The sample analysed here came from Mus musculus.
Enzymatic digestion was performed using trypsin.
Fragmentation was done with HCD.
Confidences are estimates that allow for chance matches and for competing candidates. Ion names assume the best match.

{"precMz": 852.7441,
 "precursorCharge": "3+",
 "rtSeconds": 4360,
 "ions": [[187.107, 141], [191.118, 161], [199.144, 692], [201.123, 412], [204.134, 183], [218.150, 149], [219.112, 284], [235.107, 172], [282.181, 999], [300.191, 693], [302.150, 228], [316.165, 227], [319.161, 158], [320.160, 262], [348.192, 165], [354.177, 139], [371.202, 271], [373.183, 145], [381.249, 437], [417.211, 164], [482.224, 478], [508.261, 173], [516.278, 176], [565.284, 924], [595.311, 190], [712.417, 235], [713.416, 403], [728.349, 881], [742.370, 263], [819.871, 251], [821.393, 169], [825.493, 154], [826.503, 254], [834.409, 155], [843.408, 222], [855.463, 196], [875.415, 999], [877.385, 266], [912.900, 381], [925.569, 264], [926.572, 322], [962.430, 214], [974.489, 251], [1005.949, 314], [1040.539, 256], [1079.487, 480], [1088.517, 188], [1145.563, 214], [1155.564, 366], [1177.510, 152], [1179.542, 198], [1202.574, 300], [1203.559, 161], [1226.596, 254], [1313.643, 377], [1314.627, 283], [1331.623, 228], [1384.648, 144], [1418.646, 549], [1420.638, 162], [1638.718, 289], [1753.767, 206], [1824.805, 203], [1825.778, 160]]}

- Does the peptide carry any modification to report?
  Yes (oxidation on H21).

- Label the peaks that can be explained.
  b3-H2O 282.181
y7 875.415
y5 565.284
y6 728.349
b3 300.191
b2 199.144
y12 1418.646
y19^2 1079.487
b4-H2O 381.249
y2-NH3 201.123
y16^2 912.900
y18^2 1005.949
y10 1202.574
y14 1638.718
y3 371.202
y15^2 877.385
y8 974.489
y14^2 819.871
y11 1331.623
y17^2 962.430
y15 1753.767
y16 1824.805
y21^2 1179.542
y9 1088.517
y4 508.261
FS internal 235.107
TVF internal 348.192
y2 218.150
SV internal 187.107
y3-NH3 354.177

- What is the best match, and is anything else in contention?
  VVTVFSVADGYSENNVFYGHH[Oxidation]AK, probability 0.85; or VVTVFSVADGYSENNVFYGH[Oxidation]HAK, probability 0.05
These differ only in where the modification sits.

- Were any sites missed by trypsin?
  None.

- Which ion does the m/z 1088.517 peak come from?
  m/z 1088.517 is y9: the last 9 residues (NVFYGHHAK), charge 1+.